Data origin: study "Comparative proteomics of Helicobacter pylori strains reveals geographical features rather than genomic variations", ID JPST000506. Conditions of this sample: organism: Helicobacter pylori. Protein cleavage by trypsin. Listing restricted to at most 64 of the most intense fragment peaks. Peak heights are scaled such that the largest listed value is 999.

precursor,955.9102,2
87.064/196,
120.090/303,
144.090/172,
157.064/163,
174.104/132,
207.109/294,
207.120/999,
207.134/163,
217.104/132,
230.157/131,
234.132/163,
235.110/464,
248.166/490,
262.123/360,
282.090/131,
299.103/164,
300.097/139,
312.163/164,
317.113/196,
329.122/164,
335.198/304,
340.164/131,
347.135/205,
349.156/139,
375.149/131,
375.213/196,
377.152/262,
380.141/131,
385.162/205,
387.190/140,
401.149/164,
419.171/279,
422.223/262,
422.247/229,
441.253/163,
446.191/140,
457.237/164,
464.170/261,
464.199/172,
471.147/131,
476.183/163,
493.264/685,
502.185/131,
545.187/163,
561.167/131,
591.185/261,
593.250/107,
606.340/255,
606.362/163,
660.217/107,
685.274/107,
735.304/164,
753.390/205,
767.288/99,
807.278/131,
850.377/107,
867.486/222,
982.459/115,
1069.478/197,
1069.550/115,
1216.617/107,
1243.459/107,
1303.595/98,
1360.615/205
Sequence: SFNSDGSFSDNFLASSTK, 99%
Theoretical neutral mass: 1909.8330 Da
Precursor mass error: -14.2 ppm
Matched intensity: 41%
Backbone bonds with an ion: 14 of 17
Taxon: Helicobacter pylori
Residues whose order the peaks leave open: S1-F2, S4-D5, T17-K18
Peak assignments: 248.166 y2 +TK, 335.198 y3 +S, 422.223 y4 +S, 493.264 y5 +A, 606.340 y6 +L, 753.390 y7 +F, 867.486 y8 +N, 982.459 y9 +D, 1069.550 y10 +S, 1216.617 y11 +F, 1303.595 y12 +S, 1360.615 y13 +G, 235.110 b2 +SF, 349.156 b3 +N, 230.157 y2-H2O, 217.104 b2-H2O, 419.171 b4-NH3, 591.185 b6-NH3, 207.109 a2, 299.103 int. NSD-H2O, 317.113 int. NSD, 377.152 int. DNF